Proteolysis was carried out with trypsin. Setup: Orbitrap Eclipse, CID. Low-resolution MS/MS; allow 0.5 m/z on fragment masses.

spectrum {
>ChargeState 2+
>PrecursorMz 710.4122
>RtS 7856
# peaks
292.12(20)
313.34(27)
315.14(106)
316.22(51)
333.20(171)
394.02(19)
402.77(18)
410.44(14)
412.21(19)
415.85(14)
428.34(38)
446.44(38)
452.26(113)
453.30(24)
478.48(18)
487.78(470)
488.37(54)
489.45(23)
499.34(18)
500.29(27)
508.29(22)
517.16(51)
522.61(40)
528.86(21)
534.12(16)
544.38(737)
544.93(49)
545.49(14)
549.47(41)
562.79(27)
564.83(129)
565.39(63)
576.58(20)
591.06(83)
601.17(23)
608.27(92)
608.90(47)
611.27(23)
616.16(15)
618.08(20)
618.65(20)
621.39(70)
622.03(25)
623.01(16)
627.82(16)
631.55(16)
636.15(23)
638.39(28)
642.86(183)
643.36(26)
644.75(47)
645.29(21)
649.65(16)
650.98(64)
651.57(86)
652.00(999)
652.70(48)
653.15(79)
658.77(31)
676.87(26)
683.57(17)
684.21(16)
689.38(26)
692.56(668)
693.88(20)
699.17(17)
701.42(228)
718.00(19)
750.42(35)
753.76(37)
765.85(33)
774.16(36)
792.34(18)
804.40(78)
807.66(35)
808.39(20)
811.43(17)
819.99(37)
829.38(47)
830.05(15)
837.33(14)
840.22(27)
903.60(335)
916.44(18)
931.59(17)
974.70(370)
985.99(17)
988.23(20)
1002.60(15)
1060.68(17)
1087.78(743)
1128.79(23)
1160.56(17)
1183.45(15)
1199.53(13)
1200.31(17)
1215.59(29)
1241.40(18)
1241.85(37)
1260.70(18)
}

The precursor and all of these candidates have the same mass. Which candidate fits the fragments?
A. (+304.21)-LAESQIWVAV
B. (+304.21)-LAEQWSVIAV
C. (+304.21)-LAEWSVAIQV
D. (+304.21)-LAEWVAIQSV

Candidate D: (+304.21)-LAEWVAIQSV. In terms of matched b and y ions, the counts are 4 for A, 5 for B, 7 for C and 13 for D.

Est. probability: 0.99
Identified fragments: 333.20 y(3)+ +QSV | 446.44 y(4)+ +I | 804.40 b(4)+ | 903.60 b(5)+ +V | 974.70 b(6)+ +A | 1087.78 b(7)+ +I | 315.14 y(3)-H2O+ | 428.34 y(4)-H2O+ | 500.29 y(5)-NH3+ | 701.42 precursor-H2O++